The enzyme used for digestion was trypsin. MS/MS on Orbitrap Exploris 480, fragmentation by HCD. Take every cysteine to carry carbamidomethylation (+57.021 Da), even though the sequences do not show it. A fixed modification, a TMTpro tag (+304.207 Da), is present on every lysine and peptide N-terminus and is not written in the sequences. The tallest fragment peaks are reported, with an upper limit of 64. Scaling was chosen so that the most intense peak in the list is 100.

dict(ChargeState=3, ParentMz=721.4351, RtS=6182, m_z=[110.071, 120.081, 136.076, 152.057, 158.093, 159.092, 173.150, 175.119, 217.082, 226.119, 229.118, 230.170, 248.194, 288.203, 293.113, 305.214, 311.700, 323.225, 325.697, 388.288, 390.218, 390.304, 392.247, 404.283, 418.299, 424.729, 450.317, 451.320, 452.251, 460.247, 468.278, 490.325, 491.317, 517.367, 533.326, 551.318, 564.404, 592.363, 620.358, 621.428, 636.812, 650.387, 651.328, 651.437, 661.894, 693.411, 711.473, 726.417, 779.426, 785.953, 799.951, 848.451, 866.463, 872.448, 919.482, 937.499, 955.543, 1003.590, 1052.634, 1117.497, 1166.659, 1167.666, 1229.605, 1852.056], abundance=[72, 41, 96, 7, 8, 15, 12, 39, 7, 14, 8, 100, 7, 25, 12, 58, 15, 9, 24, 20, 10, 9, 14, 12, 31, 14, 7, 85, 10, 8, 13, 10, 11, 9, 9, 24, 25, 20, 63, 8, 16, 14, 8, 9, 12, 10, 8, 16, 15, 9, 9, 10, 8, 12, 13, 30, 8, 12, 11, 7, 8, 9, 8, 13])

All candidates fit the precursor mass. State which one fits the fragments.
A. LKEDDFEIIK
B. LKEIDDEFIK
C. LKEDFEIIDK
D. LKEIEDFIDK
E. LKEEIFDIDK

B. Match counts for b and y ions: 5 for A, 9 for B, 3 for C, 3 for D and 3 for E.

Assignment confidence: firm, 99%
Matched peaks: 120.081 -> imm. F, 305.214 -> whole tag, 390.304 -> a1, 418.299 -> b1, 451.320 -> y1, 490.325 -> b3++, 564.404 -> y2, 661.894 -> b6++, 711.473 -> y3, 726.417 -> b7++, 799.951 -> b8++, 955.543 -> y5